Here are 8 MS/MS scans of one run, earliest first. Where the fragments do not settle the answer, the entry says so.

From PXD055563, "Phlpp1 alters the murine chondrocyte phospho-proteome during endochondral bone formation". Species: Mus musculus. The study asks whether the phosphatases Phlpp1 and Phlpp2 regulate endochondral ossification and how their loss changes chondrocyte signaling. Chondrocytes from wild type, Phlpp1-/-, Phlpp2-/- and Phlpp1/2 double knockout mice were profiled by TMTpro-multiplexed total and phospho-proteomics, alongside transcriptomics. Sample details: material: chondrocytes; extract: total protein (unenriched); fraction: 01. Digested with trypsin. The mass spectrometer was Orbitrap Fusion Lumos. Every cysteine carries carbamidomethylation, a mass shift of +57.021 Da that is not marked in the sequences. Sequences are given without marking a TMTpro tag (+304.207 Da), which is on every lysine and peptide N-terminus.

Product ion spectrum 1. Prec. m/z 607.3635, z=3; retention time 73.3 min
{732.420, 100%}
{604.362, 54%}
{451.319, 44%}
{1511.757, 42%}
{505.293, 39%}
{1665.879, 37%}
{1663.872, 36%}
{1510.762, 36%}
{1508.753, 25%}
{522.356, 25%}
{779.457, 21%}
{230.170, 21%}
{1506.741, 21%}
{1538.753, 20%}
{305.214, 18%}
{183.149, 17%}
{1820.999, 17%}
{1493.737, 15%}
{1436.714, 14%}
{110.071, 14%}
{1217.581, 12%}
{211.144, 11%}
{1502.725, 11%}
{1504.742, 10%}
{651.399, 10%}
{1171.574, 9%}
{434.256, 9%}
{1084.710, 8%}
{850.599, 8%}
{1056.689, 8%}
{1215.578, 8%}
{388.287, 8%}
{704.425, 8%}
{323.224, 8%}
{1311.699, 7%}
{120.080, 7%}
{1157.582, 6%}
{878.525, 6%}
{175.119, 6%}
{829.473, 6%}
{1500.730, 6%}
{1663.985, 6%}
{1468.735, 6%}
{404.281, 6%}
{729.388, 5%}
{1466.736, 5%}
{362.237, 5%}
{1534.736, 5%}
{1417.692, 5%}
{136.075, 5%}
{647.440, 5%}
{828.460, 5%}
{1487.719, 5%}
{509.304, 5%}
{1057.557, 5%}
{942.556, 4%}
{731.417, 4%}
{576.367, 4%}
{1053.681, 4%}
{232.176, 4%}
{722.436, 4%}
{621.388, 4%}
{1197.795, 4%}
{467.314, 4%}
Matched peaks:
y1 +K	451.319
y2 +A	522.356
y3 +E	651.399
y4 +A	722.436
y5 +G	779.457
y6 +V	878.525
b1 +E	434.256
b2 +A	505.293
b3 +V	604.362
b4 +Q	732.420
b5 +P	829.473
b6 +L	942.556
y4-H2O	704.425
a3	576.367
cleaved tag	305.214
Leading candidate: EAVQPLVGAEAK, 99%
Molecular formula: C69[13C]14H140N16[15N]4O24
Mass error: -0.8 ppm
Cleavages seen: 11 of 11

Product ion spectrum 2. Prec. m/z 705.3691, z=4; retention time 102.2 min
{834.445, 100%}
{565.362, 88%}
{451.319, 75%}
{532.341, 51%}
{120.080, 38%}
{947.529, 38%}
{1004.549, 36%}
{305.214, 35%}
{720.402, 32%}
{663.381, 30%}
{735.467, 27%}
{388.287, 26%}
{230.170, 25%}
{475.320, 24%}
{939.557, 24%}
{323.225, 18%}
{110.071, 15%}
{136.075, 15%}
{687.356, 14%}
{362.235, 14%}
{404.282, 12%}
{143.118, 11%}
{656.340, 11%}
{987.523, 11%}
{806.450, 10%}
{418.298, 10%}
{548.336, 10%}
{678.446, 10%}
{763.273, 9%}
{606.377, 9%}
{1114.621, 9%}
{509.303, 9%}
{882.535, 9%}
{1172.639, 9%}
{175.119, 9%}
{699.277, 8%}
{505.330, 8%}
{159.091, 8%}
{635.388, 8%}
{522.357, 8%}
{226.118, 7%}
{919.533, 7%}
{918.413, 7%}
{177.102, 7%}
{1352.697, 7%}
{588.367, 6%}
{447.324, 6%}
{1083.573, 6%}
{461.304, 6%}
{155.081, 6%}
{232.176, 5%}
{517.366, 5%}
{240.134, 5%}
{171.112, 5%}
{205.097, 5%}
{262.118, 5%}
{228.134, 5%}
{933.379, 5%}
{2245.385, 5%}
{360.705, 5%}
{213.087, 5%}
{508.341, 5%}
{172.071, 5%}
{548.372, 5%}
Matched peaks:
y1 +K	451.319
y2 +N	565.362
y3 +I	678.446
y4 +G	735.467
y5 +F	882.535
y6 +G	939.557
b1 +G	362.235
b2 +I	475.320
b3 +G	532.341
b4 +M	663.381
b5 +G	720.402
b6 +N	834.445
b7 +L	947.529
b8 +G	1004.549
b10 +PA	1172.639
y2-NH3	548.336
b8-NH3	987.523
a2	447.324
a4	635.388
a6	806.450
a7	919.533
int(IG-CO)	143.118
int(GP)	155.081
int(IG)	171.112
int(GN)	172.071
int(GF-CO)	177.102
int(GF)	205.097
int(GPA)	226.118
int(NL)	228.134
int(GFG)	262.118
Imm-F	120.080
cleaved tag	305.214
Leading candidate: GIGMGNLGPAGM(+15.99)GM(+15.99)EGIGFGINK, 99%
Molecular formula: C109[13C]14H202N28[15N]4O36S3
Mass error: +0.0 ppm
Cleavages seen: 15 of 22

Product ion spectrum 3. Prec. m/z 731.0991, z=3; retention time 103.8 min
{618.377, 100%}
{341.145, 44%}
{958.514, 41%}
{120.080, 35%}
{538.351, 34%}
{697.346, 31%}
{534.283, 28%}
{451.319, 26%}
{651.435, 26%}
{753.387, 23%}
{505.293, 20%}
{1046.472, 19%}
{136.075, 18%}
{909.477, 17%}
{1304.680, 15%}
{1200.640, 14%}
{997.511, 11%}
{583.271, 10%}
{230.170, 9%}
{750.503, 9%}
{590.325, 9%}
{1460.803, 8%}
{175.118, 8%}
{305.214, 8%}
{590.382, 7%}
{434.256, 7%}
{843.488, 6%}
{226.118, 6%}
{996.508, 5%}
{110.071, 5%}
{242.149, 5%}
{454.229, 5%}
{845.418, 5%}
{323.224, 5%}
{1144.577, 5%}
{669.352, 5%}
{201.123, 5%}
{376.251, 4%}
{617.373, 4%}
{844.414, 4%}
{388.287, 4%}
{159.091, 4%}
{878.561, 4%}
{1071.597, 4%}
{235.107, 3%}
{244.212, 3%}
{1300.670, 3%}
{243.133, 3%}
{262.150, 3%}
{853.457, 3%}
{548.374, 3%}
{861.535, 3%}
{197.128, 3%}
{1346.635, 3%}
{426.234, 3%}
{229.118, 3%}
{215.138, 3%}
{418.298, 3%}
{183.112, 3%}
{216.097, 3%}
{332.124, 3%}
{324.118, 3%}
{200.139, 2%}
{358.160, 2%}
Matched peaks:
y1 +K	451.319
y2 +S	538.351
y3 +I	651.435
y4 +V	750.503
y5 +Q	878.561
b1 +E	434.256
b2 +A	505.293
b3 +L	618.377
b5 +PQ	843.488
b6 +D	958.514
b7 +L	1071.597
b8 +E	1200.640
y5-NH3	861.535
a3	590.382
int(IS-H2O)	183.112
int(IS)	201.123
int(LE-CO)	215.138
int(PQ)	226.118
int(DL)	229.118
int(IQ)	242.149
int(LE)	243.133
int(PQD)	341.145
int(DLE)	358.160
int(LPQD)	454.229
int(PQDLE)	583.271
cleaved tag	305.214
Leading candidate: EALPQDLEIQVISK, 99%
Molecular formula: C86[13C]14H169N19[15N]4O30
Mass error: -0.1 ppm
Cleavages seen: 12 of 13

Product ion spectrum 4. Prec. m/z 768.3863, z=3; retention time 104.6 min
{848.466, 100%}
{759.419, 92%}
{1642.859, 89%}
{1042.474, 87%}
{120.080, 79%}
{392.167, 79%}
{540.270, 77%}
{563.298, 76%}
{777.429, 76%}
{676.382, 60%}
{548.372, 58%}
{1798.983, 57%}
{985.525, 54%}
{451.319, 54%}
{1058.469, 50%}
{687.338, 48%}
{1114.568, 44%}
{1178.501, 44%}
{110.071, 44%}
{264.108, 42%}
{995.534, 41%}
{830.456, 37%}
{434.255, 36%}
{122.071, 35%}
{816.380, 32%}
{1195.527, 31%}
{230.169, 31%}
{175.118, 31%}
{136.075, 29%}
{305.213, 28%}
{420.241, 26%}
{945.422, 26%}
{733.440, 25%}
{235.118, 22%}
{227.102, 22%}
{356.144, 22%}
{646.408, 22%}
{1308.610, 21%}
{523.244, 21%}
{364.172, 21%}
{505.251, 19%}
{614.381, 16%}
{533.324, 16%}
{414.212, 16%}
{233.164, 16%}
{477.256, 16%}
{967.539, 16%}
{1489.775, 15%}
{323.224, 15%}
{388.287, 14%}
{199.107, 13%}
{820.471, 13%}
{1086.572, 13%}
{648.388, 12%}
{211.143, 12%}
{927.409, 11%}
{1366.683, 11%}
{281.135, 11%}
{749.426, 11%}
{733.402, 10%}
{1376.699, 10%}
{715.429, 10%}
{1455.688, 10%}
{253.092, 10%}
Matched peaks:
y1 +R	175.118
y4 +PHM	540.270
y5 +F	687.338
y6 +E	816.380
y7 +E	945.422
y8 +P	1042.474
y9 +H(+15.99)	1195.527
y10 +L	1308.610
y11 +F	1455.688
b1 +E	434.255
b2 +E	563.298
b3 +L	676.382
b4 +T	777.429
b5 +A	848.466
b6 +F	995.534
y4-NH3	523.244
y7-H2O	927.409
y9-NH3	1178.501
b4-H2O	759.419
b5-H2O	830.456
a3	648.388
a5	820.471
a6	967.539
int(PE-CO)	199.107
int(PE)	227.102
int(PH)	235.118
int(PEE)	356.144
int(FLH(+15.99))	414.212
Imm-H	110.071
Imm-F	120.080
cleaved tag	305.213
Leading candidate: EELTAFLH(+15.99)PEEFPHMR, 80% / EELTAFLHP(+15.99)EEFPHMR, 20%
These differ only in where the modification sits.

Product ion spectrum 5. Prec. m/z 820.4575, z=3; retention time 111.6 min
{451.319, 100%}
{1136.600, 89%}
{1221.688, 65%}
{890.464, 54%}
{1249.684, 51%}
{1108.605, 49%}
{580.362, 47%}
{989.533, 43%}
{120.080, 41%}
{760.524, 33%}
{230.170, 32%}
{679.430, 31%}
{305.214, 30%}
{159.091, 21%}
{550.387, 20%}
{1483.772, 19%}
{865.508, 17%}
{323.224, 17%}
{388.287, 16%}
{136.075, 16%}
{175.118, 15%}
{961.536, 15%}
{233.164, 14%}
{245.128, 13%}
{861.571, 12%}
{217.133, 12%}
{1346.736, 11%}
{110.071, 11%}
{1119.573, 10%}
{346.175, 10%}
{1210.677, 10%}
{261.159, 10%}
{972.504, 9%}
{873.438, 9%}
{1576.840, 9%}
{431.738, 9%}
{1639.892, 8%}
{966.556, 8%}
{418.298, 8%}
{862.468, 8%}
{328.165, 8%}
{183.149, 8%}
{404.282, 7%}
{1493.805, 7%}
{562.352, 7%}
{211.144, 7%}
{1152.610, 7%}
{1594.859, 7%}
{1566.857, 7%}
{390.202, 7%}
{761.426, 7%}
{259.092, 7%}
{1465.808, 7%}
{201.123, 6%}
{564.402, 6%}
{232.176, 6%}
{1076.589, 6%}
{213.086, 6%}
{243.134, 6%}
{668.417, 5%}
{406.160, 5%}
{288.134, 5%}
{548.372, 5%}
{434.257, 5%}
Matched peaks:
y1 +K	451.319
y2 +E	580.362
y3 +V	679.430
y4 +W	865.508
y5 +T	966.556
y7 +PF	1210.677
b4	761.426
b5 +E	890.464
b6 +V	989.533
b7 +F	1136.600
b8 +L	1249.684
b9 +P	1346.736
b10 +F	1493.805
b11 +T	1594.859
y2-H2O	562.352
b5-NH3	873.438
b6-NH3	972.504
b7-NH3	1119.573
b11-H2O	1576.840
a5	862.468
a6	961.536
a7	1108.605
a8	1221.688
a10	1465.808
a11	1566.857
int(LP-CO)	183.149
int(LP)	211.144
int(PF-CO)	217.133
int(FL-CO)	233.164
int(PF)	245.128
int(FL)	261.159
int(TW)	288.134
int(PFT-H2O)	328.165
int(PFT)	346.175
Imm-F	120.080
Imm-W	159.091
cleaved tag	305.214
Leading candidate: REGNEVFLPFTWVEK, 99%
Molecular formula: C103[13C]14H177N23[15N]4O30
Mass error: +0.0 ppm
Cleavages seen: 11 of 14

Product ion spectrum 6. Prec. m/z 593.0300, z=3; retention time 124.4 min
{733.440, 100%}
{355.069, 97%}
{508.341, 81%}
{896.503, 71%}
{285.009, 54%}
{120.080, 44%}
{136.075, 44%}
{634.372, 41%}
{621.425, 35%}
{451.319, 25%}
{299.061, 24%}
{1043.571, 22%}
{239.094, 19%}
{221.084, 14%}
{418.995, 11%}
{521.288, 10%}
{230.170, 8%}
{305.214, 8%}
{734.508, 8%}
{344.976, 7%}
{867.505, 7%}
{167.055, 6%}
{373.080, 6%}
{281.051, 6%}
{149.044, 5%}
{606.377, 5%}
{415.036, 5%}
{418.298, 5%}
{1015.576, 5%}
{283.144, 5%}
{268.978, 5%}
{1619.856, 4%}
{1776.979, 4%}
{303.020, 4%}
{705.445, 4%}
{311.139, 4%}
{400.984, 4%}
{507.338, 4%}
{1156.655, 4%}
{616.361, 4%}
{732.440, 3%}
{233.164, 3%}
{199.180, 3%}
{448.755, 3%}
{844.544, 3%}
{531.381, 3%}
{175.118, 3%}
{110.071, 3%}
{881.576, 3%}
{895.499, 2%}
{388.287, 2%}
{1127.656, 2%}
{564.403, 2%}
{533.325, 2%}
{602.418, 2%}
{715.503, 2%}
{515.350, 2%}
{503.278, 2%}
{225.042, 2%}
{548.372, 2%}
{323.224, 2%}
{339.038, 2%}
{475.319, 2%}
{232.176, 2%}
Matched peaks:
y1 +K	451.319
y2 +G	508.341
y3 +I	621.425
y4 +L	734.508
y5 +F	881.576
b2 +ES	521.288
b3 +L	634.372
b4 +V	733.440
b5 +Y	896.503
b6 +F	1043.571
b7 +L	1156.655
b2-H2O	503.278
b3-H2O	616.361
a3	606.377
a4	705.445
a6	1015.576
int(YF-CO)	283.144
int(YF)	311.139
Imm-F	120.080
Imm-Y	136.075
cleaved tag	305.214
Leading candidate: ESLVYFLIGK, 99%
Molecular formula: C73[13C]14H139N13[15N]4O21
Mass error: -0.0 ppm
Cleavages seen: 8 of 9

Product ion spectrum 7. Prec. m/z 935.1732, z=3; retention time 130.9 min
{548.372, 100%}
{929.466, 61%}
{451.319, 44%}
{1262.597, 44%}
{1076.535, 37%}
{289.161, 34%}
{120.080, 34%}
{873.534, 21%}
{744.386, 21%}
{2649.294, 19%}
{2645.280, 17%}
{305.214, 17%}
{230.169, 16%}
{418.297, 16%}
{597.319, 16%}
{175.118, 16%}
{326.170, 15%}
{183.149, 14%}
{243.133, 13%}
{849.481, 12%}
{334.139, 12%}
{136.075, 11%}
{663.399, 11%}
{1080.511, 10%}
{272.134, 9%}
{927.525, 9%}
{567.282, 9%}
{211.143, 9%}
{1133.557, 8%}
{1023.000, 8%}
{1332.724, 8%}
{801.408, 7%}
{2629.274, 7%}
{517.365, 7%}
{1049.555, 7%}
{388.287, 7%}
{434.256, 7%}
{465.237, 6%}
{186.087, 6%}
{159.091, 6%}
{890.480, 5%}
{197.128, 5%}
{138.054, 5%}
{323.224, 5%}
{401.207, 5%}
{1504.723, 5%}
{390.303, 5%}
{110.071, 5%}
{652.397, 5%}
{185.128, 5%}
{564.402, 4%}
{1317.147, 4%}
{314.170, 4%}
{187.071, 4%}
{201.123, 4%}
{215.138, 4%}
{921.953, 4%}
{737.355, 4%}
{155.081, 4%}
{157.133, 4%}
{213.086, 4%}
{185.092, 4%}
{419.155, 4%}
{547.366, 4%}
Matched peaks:
y1 +K	451.319
y2 +P	548.372
y3 +D	663.399
y5 +PI	873.534
b1 +E	434.256
b2 +Y	597.319
b3 +F	744.386
b4 +G	801.408
b5 +Q	929.466
b6 +F	1076.535
b7 +G	1133.557
b8 +E	1262.597
b10 +IE	1504.723
int(AI-CO)	157.133
int(LP-CO)	183.149
int(DP-CO)	185.092
int(AI)	185.128
int(GQ)	186.087
int(GE)	187.071
int(LP)	211.143
int(DP)	213.086
int(EI-CO)	215.138
int(EI)	243.133
int(IEA)	314.170
int(PID)	326.170
int(FGE)	334.139
Imm-F	120.080
Imm-Y	136.075
cleaved tag	305.214
Leading candidate: EYFGQFGEIEAIELPIDPK, 99%
Molecular formula: C119[13C]14H201N23[15N]4O38
Mass error: +0.0 ppm
Cleavages seen: 13 of 18

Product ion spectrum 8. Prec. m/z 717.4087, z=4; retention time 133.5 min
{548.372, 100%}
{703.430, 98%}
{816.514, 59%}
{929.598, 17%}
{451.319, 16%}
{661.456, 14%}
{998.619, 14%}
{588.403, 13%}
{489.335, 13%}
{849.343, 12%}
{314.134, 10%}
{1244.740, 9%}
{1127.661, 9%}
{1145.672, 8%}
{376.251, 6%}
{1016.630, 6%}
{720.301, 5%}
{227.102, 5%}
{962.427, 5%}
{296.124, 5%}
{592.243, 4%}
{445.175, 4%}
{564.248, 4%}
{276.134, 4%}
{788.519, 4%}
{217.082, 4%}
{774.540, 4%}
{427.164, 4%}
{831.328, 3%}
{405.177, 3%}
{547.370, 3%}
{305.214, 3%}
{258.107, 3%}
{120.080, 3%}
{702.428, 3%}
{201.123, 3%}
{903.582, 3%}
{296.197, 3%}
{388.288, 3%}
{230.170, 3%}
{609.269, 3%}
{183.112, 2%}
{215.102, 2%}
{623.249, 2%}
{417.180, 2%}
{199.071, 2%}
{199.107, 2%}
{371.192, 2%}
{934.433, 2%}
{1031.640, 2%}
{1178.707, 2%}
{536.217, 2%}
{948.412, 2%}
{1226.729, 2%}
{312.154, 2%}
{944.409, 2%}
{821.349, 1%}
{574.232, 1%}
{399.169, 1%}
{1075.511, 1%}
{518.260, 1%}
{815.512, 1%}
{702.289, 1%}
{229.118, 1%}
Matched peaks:
y1 +K	451.319
y2 +P	548.372
y3 +L	661.456
y4 +I	774.540
y5 +E	903.582
y6 +Q	1031.640
y7 +F	1178.707
b1 +A	376.251
b2 +L	489.335
b3 +V	588.403
b4 +D	703.430
b5 +I	816.514
b6 +L	929.598
b7 +S	1016.630
b8 +E	1145.672
b9 +V	1244.740
b7-H2O	998.619
b8-H2O	1127.661
b9-H2O	1226.729
a5	788.519
int(LS-H2O)	183.112
int(SE-H2O)	199.071
int(PE-CO)	199.107
int(LS)	201.123
int(VD)	215.102
int(SE)	217.082
int(PE)	227.102
int(DI)	229.118
int(QE)	258.107
int(FQ)	276.134
int(PES-H2O)	296.124
int(PES)	314.134
int(QEI)	371.192
int(FQE)	405.177
int(PESM)	445.175
int(FQEI)	518.260
int(MFQE)	536.217
int(PESMF)	592.243
int(PESMFQ)	720.301
Imm-F	120.080
cleaved tag	305.214
Leading candidate: ALVDILSEVPESMFQEILPK, 99%
Molecular formula: C119[13C]14H218N24[15N]4O38S
Mass error: -0.1 ppm
Cleavages seen: 16 of 19